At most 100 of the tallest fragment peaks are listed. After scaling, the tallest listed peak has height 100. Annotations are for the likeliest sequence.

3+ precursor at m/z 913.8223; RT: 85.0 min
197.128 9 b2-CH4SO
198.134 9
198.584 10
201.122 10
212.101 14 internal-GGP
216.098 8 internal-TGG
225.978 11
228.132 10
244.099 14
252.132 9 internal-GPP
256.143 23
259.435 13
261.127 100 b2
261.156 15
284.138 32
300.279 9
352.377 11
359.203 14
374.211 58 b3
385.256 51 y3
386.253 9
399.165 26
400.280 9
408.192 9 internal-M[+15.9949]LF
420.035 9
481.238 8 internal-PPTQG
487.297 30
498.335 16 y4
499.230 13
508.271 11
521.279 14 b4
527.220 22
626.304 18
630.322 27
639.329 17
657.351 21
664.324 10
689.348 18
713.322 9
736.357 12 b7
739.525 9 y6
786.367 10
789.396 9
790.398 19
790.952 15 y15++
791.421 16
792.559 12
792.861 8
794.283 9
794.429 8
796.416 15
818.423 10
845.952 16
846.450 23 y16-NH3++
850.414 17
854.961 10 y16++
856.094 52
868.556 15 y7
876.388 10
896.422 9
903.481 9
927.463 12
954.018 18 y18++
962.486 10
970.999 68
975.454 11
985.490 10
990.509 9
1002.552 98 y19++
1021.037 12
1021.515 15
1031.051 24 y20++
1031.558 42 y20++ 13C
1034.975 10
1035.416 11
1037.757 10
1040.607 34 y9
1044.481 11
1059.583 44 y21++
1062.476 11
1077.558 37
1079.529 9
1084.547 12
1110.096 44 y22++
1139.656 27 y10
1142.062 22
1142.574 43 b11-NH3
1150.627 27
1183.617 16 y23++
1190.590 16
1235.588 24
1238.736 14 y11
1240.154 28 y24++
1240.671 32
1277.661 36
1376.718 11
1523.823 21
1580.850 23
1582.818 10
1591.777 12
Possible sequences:
  IM[+15.9949]LFTGGPPTQGPGMVVGDELKIPIR [firm]
Elemental formula: C123H203N31O35S2; Calculated monoisotopic mass: 2738.4499 Da; Mass error: -1.8 ppm; Bonds covered: 16 of 25; From protein: Protein transport protein Sec23B (SEC23B, Q15437); Order not fixed by the main ion series: I1-M2, P9-T10, G12-M15, G18-D19, L21-K22, P24-R26

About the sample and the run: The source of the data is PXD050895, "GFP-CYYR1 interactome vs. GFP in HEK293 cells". Taxonomy: Homo sapiens. Peptides were produced with trypsin as the protease. Fragmentation was carried out by HCD, with Q Exactive HF-X as the instrument.